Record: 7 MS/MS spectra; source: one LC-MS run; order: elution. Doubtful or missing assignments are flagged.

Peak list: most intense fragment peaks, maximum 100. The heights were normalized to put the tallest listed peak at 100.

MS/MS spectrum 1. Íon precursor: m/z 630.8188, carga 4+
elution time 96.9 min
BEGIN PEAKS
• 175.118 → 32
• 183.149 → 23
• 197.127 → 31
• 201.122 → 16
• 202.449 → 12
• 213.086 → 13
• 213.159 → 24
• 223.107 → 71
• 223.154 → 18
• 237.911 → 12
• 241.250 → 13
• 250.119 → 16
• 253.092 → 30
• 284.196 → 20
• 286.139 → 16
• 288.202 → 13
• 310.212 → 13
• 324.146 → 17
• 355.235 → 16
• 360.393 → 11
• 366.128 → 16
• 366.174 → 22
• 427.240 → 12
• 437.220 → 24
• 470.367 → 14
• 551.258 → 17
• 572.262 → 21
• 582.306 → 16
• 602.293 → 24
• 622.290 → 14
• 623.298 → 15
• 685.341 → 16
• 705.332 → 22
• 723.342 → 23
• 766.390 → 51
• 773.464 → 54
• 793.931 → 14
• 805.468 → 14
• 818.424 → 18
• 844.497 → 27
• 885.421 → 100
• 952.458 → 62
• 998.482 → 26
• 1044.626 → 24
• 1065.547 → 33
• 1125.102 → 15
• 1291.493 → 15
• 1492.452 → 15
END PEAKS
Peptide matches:
1) DHLANATIITFWHIPWPNSER via the M+2 peak: 0.90
Modifications: none
Calculated monoisotopic mass: 2517.2553 Da
From protein: Alpha,alpha-trehalose-phosphate synthase (UDP-forming) (NITMOv2_2494, A0A0K2GE99)
Measured neutral mass: 2519.246 Da (M+2 peak)
Fragment ions:
| m/z | ion |
|---|---|
| 885.421 | y7 |
| 175.118 | y1 |
| 253.092 | b2 |
| 437.220 | b4 |
| 602.293 | y5 |
| 723.342 | b7 |
| 705.332 | b7-H2O |
| 366.174 | b3 |
| 572.262 | TFWH internal |
| 818.424 | b8-H2O |
| 551.258 | b5 |
| 623.298 | b6 13C |
| 622.290 | b6 |

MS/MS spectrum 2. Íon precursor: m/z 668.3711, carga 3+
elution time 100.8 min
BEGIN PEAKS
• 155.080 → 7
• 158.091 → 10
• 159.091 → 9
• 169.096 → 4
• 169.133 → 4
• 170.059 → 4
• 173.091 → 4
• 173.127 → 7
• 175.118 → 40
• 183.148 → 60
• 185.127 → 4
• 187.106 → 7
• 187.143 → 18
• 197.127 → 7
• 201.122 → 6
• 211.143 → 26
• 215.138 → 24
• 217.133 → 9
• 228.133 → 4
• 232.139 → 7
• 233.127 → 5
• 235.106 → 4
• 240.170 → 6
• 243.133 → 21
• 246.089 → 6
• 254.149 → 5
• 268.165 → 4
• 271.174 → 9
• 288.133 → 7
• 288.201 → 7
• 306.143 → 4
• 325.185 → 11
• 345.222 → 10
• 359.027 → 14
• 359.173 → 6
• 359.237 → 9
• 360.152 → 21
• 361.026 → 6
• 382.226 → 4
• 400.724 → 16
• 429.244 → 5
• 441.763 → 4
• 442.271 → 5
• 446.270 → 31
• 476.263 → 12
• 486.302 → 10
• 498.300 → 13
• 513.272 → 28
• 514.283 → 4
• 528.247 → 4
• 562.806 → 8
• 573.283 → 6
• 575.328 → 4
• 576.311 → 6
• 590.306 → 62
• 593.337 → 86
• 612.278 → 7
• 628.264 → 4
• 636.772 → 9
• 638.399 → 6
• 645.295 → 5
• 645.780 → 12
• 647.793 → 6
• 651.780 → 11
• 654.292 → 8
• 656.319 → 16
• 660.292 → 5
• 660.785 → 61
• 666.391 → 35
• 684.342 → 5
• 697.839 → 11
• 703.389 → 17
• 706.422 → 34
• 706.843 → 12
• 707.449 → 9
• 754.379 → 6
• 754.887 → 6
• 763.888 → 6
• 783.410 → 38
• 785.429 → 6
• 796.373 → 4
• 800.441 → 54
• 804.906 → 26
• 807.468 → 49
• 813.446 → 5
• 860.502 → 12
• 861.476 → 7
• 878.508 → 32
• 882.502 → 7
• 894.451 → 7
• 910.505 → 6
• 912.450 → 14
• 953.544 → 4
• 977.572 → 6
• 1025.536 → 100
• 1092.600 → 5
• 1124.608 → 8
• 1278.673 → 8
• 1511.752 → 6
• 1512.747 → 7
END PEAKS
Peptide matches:
1) IEVRPAPFDVATLFSALR via the M+1 peak: 0.99
Modifications: none
Calculated monoisotopic mass: 2001.1047 Da
From protein: histidine kinase (NITMOv2_2683, A0A0K2GDR0)
Measured neutral mass: 2002.091 Da (M+1 peak)
Fragment ions:
| m/z | ion |
|---|---|
| 1025.536 | b9 |
| 593.337 | y5 |
| 807.468 | y7 |
| 175.118 | y1 |
| 666.391 | b6 |
| 706.422 | y6 |
| 878.508 | y8 |
| 446.270 | y4 |
| 513.272 | b9^2 |
| 215.138 | a2 |
| 360.152 | PFD internal |
| 243.133 | b2 |
| 498.300 | b4 |
| 860.502 | y8-H2O |
| 325.185 | b6-NH3^2 |
| 158.091 | y1-NH3 |
| 271.174 | y2-NH3 |
| 359.237 | y3 |
| 1278.673 | b12-H2O |
| 562.806 | b10^2 |
| 1124.608 | b10 |
| 155.080 | AT-H2O internal |
| 288.133 | FSA-H2O internal |
| 288.201 | y2 |
| 861.476 | y8-NH3 |
| 977.572 | y9 |
| 576.311 | y5-NH3 |
| 910.505 | b8 |
| 638.399 | a6 |
| 1092.600 | y10 |
| 429.244 | y4-NH3 |
| 382.226 | b7^2 |
| 306.143 | FSA internal |
| 528.247 | PAPFD internal |
| 173.091 | AT internal |
| 575.328 | y5-H2O |
| 185.127 | AL internal |
| 235.106 | FS internal |
| 169.096 | PA internal |

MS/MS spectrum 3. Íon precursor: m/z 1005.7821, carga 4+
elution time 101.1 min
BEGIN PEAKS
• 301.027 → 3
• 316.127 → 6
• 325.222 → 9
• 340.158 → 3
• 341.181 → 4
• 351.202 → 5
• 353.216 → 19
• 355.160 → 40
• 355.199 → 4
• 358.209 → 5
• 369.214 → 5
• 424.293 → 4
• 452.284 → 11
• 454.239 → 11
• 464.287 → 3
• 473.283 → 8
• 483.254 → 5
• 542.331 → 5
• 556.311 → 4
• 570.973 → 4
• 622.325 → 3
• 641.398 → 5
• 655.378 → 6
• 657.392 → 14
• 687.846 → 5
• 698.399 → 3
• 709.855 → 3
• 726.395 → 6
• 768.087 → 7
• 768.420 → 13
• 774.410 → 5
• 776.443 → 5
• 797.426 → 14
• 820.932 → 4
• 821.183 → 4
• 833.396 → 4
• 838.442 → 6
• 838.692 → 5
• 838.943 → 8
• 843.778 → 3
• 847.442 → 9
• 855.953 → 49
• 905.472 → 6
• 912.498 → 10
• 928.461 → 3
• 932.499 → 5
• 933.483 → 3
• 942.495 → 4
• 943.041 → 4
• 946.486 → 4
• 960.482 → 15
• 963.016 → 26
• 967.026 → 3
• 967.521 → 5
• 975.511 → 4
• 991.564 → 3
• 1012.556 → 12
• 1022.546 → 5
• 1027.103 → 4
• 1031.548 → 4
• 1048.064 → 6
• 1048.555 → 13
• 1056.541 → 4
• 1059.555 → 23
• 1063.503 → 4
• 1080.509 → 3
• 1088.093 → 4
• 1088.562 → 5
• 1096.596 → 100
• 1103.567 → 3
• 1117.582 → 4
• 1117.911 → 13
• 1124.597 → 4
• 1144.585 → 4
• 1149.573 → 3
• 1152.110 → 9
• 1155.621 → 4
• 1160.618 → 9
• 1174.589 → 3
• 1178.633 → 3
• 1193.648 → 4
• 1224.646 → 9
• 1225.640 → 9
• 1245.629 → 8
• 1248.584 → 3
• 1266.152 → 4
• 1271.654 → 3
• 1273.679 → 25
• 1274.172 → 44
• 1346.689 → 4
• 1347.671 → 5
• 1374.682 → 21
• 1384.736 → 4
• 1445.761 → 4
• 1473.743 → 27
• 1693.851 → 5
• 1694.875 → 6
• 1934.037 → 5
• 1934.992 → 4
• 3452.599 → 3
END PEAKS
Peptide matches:
1) ILSFAGHAYVWEVPEQPAVTLPPQLARPWYEVAQR via the M+1 peak: 0.85
2) ILSFAGHAYVWEVPEQ[+0.9840]PAVTLPPQLARPWYEVAQR: 0.05
The extra dalton could be deamidation or an isotope peak.
Modifications: none
Calculated monoisotopic mass: 4018.0894 Da
From protein: Indoleamine 2,3-dioxygenase (NITMOv2_0702, A0A0K2G855)
Measured neutral mass: 4019.099 Da (M+1 peak)
Fragment ions, taking the likeliest candidate:
| m/z | ion |
|---|---|
| 1096.596 | y19^2 |
| 855.953 | y14^2 |
| 1274.172 | y22^2 13C |
| 355.160 | PEQ internal |
| 1473.743 | b13 |
| 963.016 | y16^2 |
| 1273.679 | y22^2 |
| 1059.555 | b10 |
| 1374.682 | b12 |
| 960.482 | b9 |
| 797.426 | b8 |
| 1012.556 | y17^2 |
| 912.498 | y15^2 |
| 847.442 | y14-NH3^2 |
| 1160.618 | y20^2 |
| 1152.110 | y20-NH3^2 |
| 1245.629 | b11 |
| 473.283 | y4 |
| 316.127 | WE internal |
| 726.395 | b7 |
| 1048.064 | y18^2 |
| 687.846 | b12^2 |
| 369.214 | PAVT internal |
| 1693.851 | y14-NH3 |
| 932.499 | a9 |
| 1346.689 | a12 |
| 942.495 | b9-H2O |
| 570.973 | y14^3 |
| 1088.093 | y19-NH3^2 |
| 698.399 | a7 |

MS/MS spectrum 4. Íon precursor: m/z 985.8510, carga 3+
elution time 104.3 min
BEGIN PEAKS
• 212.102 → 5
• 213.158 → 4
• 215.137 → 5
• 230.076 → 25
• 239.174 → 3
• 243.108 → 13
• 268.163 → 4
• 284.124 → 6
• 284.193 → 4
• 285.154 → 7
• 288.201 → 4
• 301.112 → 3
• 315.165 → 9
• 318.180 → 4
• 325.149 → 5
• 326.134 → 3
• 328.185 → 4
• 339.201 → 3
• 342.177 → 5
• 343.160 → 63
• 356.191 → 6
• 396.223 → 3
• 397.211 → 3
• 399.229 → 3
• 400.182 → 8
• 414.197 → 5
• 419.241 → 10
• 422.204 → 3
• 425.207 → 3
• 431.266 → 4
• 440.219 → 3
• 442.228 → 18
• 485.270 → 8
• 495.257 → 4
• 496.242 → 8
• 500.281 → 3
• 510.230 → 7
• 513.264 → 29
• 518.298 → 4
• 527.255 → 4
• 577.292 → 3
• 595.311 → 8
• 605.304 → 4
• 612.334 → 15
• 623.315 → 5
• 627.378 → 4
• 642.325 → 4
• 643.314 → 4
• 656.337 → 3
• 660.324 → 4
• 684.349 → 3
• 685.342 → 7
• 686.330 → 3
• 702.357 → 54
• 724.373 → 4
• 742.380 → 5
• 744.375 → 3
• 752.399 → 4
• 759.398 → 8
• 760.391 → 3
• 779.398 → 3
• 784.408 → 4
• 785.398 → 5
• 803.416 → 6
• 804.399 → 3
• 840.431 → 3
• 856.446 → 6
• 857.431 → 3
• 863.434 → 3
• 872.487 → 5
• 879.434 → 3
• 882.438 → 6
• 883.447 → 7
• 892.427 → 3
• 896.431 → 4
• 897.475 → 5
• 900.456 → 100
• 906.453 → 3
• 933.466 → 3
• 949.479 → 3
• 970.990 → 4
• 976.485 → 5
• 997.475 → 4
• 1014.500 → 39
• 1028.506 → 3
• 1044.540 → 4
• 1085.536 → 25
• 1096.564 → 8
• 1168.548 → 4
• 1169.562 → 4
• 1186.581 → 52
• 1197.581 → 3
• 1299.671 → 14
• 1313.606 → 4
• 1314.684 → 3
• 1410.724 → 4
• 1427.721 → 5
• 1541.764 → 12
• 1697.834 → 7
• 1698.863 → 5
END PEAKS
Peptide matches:
1) NDLVAVFLTGVQGVNQITANPTPGEMLR via the M+1 peak: 0.99
Modifications: none
Calculated monoisotopic mass: 2953.5331 Da
From protein: DUF4331 domain-containing protein (NITMOv2_0564, A0A0K2G7U3)
Measured neutral mass: 2954.531 Da (M+1 peak)
Fragment ions:
| m/z | ion |
|---|---|
| 900.456 | y8 |
| 343.160 | b3 |
| 702.357 | y6 |
| 1186.581 | y11 |
| 1014.500 | y9 |
| 513.264 | b5 |
| 230.076 | b2 |
| 1085.536 | y10 |
| 442.228 | b4 |
| 612.334 | b6 |
| 1299.671 | y12 |
| 243.108 | NQ internal |
| 1541.764 | y14 |
| 419.241 | y3 |
| 315.165 | a3 |
| 496.242 | b5-NH3 |
| 759.398 | b7 |
| 485.270 | a5 |
| 595.311 | b6-NH3 |
| 883.447 | y8-H2O 13C |
| 285.154 | GVQ internal |
| 356.191 | NQI internal |
| 284.124 | PGE internal |
| 882.438 | y8-H2O |
| 342.177 | VNQ internal |
| 1427.721 | y13 |
| 325.149 | b3-H2O |
| 212.102 | NP internal |
| 215.137 | LT internal |
| 742.380 | b7-NH3 |
| 872.487 | b8 |
| 785.398 | y7-H2O |
| 328.185 | DLV internal |
| 605.304 | y5 |
| 495.257 | b5-H2O |
| 213.158 | LV internal |
| 318.180 | AVF internal |
| 997.475 | y9-NH3 |
| 1169.562 | y11-NH3 |
| 288.201 | y2 |
| 431.266 | AVFL internal |
| 326.134 | b3-NH3 |
| 840.431 | y16-H2O^2 |
| 684.349 | y6-H2O |

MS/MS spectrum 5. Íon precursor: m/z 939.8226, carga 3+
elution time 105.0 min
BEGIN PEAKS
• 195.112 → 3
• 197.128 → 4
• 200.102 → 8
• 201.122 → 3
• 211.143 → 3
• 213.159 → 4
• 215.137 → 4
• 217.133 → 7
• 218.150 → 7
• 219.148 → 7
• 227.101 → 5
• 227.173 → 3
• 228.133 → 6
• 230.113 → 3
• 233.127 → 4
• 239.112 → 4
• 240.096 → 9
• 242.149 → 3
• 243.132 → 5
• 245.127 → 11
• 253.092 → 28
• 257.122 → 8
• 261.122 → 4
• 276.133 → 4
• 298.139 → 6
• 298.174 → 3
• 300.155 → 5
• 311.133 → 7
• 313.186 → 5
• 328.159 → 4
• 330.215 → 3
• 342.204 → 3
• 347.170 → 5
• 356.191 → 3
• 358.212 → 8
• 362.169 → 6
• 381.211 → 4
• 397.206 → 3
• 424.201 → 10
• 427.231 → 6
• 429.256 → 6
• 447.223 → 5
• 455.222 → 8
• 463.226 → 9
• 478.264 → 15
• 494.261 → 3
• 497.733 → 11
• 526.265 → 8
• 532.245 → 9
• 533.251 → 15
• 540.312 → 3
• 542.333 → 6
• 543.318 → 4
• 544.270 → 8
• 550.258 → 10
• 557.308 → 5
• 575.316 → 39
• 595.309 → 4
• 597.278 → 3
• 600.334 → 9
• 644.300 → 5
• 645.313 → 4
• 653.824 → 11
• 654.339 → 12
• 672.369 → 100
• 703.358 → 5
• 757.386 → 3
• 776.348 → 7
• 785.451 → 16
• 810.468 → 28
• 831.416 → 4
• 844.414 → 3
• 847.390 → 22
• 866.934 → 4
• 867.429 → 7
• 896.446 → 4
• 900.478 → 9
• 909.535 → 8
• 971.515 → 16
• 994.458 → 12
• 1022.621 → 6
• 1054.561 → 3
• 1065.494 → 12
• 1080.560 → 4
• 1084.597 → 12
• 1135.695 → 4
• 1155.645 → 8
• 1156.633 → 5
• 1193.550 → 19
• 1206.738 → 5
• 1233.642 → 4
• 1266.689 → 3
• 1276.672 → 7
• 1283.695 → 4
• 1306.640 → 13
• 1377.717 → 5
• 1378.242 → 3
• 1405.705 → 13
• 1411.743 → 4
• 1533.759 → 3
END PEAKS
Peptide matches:
1) HDPISPEAFAQLVQQAIADLPPPYAK via the M+1 peak: 0.99
Modifications: none
Calculated monoisotopic mass: 2815.4545 Da
From protein: Metallopeptidase family protein (NITMOv2_2262, A0A0K2GCK5)
Measured neutral mass: 2816.446 Da (M+1 peak)
Fragment ions:
| m/z | ion |
|---|---|
| 672.369 | y6 |
| 575.316 | y5 |
| 253.092 | b2 |
| 847.390 | b8 |
| 1193.550 | b11 |
| 971.515 | y9 |
| 785.451 | y7 |
| 533.251 | b10^2 |
| 478.264 | y4 |
| 1405.705 | b13 |
| 1306.640 | b12 |
| 1065.494 | b10 |
| 994.458 | b9 |
| 1084.597 | y10 |
| 653.824 | b12^2 |
| 497.733 | b9^2 |
| 550.258 | b5 |
| 424.201 | b8^2 |
| 463.226 | b4 |
| 900.478 | y8 |
| 532.245 | b5-H2O |
| 200.102 | AQ internal |
| 526.265 | PPPYA internal |
| 1155.645 | y11 |
| 257.122 | QQ internal |
| 776.348 | b7 |
| 867.429 | b16^2 13C |
| 218.150 | y2 |
| 298.139 | PEA internal |
| 427.231 | VQQA internal |
| 228.133 | VQ internal |
| 1377.717 | a13 |
| 703.358 | b13^2 |
| 644.300 | PEAFAQ internal |
| 300.155 | IAD internal |
| 347.170 | FAQ internal |
| 227.101 | PE internal |
| 313.186 | AQL internal |
| 328.159 | QQA internal |
| 233.127 | PY-CO internal |
| 831.416 | b15^2 |
| 866.934 | b16^2 |
| 645.313 | b12-NH3^2 |
| 595.309 | PISPEA internal |
| 1283.695 | y12 |
| 261.122 | PY internal |
| 1411.743 | y13 |
| 381.211 | y3 |
| 213.159 | LV internal |
| 1533.759 | b14 |
| 211.143 | PI internal |
| 356.191 | VQQ internal |
| 242.149 | QL internal |
| 201.122 | y2-NH3 |
| 298.174 | PIS internal |
| 597.278 | b11^2 |
| 397.206 | ADLP internal |
| 195.112 | PP internal |

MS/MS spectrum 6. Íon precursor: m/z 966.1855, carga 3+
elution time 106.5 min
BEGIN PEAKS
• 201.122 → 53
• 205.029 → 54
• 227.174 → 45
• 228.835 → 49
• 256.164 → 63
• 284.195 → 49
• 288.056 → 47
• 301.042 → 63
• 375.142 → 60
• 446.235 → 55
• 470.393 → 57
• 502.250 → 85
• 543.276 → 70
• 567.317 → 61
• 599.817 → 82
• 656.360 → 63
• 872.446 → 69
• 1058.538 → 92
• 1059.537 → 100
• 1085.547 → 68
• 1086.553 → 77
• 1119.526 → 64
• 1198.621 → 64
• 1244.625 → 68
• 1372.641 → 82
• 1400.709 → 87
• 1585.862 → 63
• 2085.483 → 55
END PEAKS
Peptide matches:
1) GELVKDGTDVAIIAIGVSVWQAVQAAER via the M+1 peak: 0.90
Modifications: none
Calculated monoisotopic mass: 2894.5502 Da
From protein: 1-deoxy-D-xylulose-5-phosphate synthase (dxs, A0A0K2G973)
Measured neutral mass: 2895.535 Da (M+1 peak)
Fragment ions:
| m/z | ion |
|---|---|
| 1059.537 | y9 13C |
| 1058.538 | y9 |
| 1400.709 | y13 |
| 599.817 | b12^2 |
| 1086.553 | b11 13C |
| 543.276 | b11^2 |
| 872.446 | y8 |
| 1244.625 | y11 |
| 1085.547 | b11 |
| 1198.621 | b12 |
| 656.360 | b13^2 |
| 446.235 | y4 |
| 284.195 | VAI internal |

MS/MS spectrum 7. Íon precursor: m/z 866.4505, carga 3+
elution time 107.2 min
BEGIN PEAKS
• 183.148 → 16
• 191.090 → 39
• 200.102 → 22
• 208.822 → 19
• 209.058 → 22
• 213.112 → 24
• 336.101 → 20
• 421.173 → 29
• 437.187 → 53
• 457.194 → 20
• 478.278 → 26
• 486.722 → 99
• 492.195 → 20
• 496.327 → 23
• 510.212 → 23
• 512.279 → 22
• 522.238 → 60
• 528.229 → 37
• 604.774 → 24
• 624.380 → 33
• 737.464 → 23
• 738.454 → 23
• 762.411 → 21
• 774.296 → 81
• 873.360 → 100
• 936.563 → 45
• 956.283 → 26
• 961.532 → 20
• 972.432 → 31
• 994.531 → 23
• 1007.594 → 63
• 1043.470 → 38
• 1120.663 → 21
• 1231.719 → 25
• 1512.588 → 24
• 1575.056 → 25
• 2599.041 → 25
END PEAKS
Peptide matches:
1) LIVGQGLEEVRPYVAAC[+57.0215]M[+15.9949]AKGYR via the M+1 peak: 0.50
Measured neutral mass: 2596.330 Da (M+1 peak)
Fragment ions:
| m/z | ion |
|---|---|
| 486.722 | y8^2 |
| 522.238 | y9^2 |
| 1043.470 | y9 |
| 972.432 | y8 |

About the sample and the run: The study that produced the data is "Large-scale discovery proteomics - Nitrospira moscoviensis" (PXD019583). The biological material was derived from Nitrospira moscoviensis. Sample conditions: run type: fraction series; strain: M-1; genome: NZ_CP011801.1; material: cells; medium: NOB mineral salts medium with nitrite; setting: membrane bioreactor, steady state; extract: soluble protein fraction, high pH reversed-phase fractionated; fraction: high pH fraction 8. The protease used was trypsin. The experiment used Q Exactive as its mass spectrometer.